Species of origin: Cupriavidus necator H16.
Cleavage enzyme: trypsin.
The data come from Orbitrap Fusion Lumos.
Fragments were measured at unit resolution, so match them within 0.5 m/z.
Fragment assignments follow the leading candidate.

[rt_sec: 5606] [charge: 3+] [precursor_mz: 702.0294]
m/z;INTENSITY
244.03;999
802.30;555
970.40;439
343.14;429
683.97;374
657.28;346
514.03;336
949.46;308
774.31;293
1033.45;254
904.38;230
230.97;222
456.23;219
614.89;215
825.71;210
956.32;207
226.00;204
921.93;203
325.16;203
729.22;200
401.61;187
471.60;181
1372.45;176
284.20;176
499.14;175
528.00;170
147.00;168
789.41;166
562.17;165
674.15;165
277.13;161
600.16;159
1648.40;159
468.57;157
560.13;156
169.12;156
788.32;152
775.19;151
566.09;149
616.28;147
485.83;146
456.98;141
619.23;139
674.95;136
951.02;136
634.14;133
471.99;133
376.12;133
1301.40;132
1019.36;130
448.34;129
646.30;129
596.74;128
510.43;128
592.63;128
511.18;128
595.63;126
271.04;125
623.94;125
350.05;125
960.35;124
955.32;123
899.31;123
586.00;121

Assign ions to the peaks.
[(147.00, "y1"), (244.03, "y2"), (343.14, "y3"), (456.23, "y4"), (619.23, "y5"), (789.41, "y7"), (904.38, "y8"), (1033.45, "y9"), (350.05, "b3"), (634.14, "b5"), (802.30, "b7"), (401.61, "b7^2+"), (899.31, "b8"), (970.40, "b9"), (485.83, "b9^2+"), (1372.45, "b13"), (226.00, "y2-H2O"), (325.16, "y3-H2O"), (616.28, "b5-H2O"), (921.93, "b17-H2O^2+"), (774.31, "a7")]

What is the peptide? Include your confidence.
ADYQRPAPATEDGLYLVPK
Reliability: very strong, 99%
Could also be: -